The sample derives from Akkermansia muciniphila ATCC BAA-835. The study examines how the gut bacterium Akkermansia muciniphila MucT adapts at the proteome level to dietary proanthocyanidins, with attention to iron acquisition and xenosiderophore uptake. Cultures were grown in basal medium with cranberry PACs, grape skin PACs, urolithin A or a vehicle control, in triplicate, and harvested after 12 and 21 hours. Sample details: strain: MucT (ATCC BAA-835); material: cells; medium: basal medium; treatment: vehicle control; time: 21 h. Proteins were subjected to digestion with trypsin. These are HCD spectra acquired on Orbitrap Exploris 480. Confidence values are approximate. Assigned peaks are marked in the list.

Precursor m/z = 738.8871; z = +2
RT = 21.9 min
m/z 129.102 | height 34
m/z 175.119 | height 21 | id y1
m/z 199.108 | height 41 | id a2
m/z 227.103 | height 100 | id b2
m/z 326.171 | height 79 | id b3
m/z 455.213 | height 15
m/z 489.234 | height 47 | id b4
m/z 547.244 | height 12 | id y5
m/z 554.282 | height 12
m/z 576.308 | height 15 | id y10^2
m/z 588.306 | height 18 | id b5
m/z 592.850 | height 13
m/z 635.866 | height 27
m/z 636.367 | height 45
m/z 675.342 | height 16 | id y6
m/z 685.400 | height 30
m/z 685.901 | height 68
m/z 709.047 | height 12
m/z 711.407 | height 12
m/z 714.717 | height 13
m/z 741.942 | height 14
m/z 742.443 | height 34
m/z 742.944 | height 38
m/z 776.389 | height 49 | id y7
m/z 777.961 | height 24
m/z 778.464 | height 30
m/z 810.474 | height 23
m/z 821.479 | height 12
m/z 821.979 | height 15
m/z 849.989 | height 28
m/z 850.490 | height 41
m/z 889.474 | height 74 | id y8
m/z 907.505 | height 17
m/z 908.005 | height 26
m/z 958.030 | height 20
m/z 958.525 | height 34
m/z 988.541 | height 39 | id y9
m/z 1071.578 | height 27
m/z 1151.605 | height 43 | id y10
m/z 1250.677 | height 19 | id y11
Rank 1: [Delta:H(2)C(2)]-AEVYVLTKEEGGR
Match confidence: fairly high
Precursor mass error: -1.6 ppm
Explained intensity: 46%
Cleavages seen: 8 of 12
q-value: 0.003
Protein: Elongation factor Tu (tuf, B2UQY9)
Location: 307-319
Protein's organism: Akkermansia muciniphila